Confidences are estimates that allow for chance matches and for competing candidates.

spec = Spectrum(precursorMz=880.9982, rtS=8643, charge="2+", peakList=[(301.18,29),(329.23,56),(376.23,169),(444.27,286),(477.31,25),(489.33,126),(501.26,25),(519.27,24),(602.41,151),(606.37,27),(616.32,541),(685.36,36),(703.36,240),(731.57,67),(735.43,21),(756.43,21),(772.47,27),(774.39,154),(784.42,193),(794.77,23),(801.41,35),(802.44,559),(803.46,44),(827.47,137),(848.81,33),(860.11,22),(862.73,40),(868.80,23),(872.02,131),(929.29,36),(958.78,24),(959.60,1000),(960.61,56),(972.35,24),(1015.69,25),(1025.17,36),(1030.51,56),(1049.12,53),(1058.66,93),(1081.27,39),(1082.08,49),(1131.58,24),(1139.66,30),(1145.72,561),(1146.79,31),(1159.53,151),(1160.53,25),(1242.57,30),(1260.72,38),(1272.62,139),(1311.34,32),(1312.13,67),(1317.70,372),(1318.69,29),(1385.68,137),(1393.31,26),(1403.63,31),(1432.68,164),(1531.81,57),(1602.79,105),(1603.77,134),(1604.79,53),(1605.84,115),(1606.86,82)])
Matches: {"[TMT6plex]-VDGDSVPMEILK[TMT6plex]": "99%"}
Chemical formula: C72[13C]8H135N15[15N]2O24S
Precursor mass error: +1.3 ppm
Intensity explained: 79%
Backbone bonds with an ion: 10 of 11
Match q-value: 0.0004
Measured neutral mass: 1759.982 Da
Peak annotations: 959.60 is y6 | 1145.72 is y8 | 802.44 is b6 | 616.32 is b4 | 1317.70 is y10 | 444.27 is b2 | 703.36 is b5 | 784.42 is b6-H2O | 376.23 is y1 | 1432.68 is y11 | 774.39 is a6 | 602.41 is y3 | 1159.53 is b9 | 1272.62 is b10 | 1385.68 is b11 | 872.02 is precursor-H2O++ | 489.33 is y2 | 1058.66 is y7 | 731.57 is y4 | 329.23 is b1 | 960.61 is y6 13C | 1030.51 is b8 | 803.46 is b6 13C | 1260.72 is y9 | 685.36 is b5-H2O | 1146.79 is y8 13C | 301.18 is a1 | 1318.69 is y10 13C | 501.26 is b3 | 1160.53 is b9 13C | 1131.58 is a9

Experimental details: This one is from Homo sapiens. Sample conditions: run type: fraction series; strain: Jurkat; material: cells; health: T-cell acute lymphoblastic leukemia cell line; time: 4 hours; tmt channels: vehicle (DMSO) x3, ALV1 1 µM, ALV2 1 µM; fraction: 2. The digest was prepared with trypsin. Setup: Orbitrap Fusion Lumos, CID. Low-resolution MS/MS; allow 0.5 m/z on fragment masses.